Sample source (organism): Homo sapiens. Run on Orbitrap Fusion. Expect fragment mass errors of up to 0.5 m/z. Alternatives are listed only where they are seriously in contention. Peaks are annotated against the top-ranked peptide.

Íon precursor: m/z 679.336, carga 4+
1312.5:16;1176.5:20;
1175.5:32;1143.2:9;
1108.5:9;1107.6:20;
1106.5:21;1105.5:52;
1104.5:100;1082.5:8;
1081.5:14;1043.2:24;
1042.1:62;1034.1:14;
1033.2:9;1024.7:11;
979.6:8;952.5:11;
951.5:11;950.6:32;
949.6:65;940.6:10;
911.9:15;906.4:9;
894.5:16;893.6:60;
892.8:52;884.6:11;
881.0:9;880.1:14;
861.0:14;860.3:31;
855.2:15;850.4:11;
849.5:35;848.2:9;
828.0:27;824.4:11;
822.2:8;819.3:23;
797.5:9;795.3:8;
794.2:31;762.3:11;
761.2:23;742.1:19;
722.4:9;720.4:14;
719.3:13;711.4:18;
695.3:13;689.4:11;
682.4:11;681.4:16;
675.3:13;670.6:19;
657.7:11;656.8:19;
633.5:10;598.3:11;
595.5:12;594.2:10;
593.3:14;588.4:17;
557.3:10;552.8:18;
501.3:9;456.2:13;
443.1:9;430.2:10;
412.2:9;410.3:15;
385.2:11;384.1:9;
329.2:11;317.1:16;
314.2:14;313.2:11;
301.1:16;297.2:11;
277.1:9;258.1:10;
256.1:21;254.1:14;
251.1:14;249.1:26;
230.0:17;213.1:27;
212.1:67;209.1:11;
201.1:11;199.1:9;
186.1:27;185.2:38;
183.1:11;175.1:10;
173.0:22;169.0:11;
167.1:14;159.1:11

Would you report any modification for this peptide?
Yes, the following: a heavy SILAC label on R27.

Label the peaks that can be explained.
y1 = 185.2 | y2 = 256.1 | y3 = 385.2 | y4 = 456.2 | y5 = 593.3 | y6 = 722.4 | y7 = 819.3 | y7++ = 410.3 | y8 = 906.4 | y11 = 1175.5 | y11++ = 588.4 | y12 = 1312.5 | y14++ = 742.1 | y16++ = 849.5 | y17++ = 892.8 | y18++ = 949.6 | y20++ = 1042.1 | y22++ = 1143.2 | b2 = 159.1 | b3 = 230.0 | b4 = 329.2 | b5 = 430.2 | b6 = 501.3 | y1-H2O = 167.1 | b3-H2O = 212.1 | b5-H2O = 412.2 | a4 = 301.1 | y10 or b12 = 1104.5 | y11 isotope = 1176.5

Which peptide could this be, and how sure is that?
ASAVTAMGQLSSQGLHAPTSPEHAEAR[Label:13C(6)15N(4)], firm, 99%

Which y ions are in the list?
y1, y2, y3, y4, y5, y6, y7, y8, y11, y12, y14, y16, y17, y18, y20 and y22.

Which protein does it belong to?
Integrator complex assembly factor BRAT1 (BRAT1, Q6PJG6), residues 563 to 589.